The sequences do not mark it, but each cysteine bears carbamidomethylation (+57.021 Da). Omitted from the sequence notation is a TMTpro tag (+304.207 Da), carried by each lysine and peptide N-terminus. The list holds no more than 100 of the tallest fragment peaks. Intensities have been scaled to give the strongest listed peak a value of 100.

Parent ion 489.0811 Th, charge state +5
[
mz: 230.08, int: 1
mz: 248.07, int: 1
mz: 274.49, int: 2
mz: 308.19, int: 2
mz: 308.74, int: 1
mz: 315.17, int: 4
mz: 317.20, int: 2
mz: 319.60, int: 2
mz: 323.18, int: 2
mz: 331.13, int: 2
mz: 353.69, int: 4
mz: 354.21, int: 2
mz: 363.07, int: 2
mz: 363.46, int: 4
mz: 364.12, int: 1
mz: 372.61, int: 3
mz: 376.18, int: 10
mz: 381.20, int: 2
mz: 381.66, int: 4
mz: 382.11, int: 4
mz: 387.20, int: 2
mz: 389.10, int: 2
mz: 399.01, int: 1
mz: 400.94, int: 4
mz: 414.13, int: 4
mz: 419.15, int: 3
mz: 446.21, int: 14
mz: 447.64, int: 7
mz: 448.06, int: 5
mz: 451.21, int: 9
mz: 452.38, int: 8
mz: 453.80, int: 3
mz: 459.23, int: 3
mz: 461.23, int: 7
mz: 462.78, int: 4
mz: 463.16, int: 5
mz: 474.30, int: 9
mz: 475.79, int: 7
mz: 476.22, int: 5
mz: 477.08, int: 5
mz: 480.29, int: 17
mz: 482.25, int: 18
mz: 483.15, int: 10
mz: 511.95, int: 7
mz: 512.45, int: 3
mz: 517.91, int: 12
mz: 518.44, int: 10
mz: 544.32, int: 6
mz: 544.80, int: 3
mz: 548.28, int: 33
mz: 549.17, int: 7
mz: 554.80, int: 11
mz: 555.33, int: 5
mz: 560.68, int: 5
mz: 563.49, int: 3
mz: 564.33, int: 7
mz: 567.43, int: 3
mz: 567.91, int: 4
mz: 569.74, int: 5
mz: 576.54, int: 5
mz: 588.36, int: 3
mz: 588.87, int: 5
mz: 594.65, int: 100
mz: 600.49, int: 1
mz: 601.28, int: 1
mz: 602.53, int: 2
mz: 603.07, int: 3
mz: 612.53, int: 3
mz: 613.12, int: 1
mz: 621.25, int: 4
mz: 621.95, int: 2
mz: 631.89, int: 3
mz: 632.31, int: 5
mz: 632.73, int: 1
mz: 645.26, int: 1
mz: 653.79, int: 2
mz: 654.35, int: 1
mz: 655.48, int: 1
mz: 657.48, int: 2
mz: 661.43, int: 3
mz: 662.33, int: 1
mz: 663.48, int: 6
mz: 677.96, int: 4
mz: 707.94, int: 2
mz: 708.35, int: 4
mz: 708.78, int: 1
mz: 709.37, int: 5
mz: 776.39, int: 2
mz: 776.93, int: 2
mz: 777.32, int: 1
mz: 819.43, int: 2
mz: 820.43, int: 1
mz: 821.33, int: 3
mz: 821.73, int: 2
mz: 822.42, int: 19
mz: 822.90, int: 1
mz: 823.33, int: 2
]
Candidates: {"NEITQHTLLHEDVKR": "confident, 99%"}
Modified residues: only the fixed ones | From protein: Citrate synthase (KY5_2891c, A0A291Q874) | Location: 109-123 | Measured neutral mass: 2440.369 Da | Order taken from the database: N1-E2, T4-R15
Ion assignments: 594.65 = y12³⁺, 548.28 = b2, 554.80 = y11-H2O³⁺, 549.17 = b2+i, 661.43 = b3, 662.33 = b3+i

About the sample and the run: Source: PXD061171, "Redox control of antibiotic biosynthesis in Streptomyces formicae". The specimen is from Streptomyces formicae. Experimental condition: material: whole-cell biomass; medium: SFM agar; time: 5 days growth. Proteins were digested with trypsin. Mass spectrometer: Orbitrap Eclipse. Fragmentation method: CID. Fragment masses are of low resolution, good to about 0.5 m/z.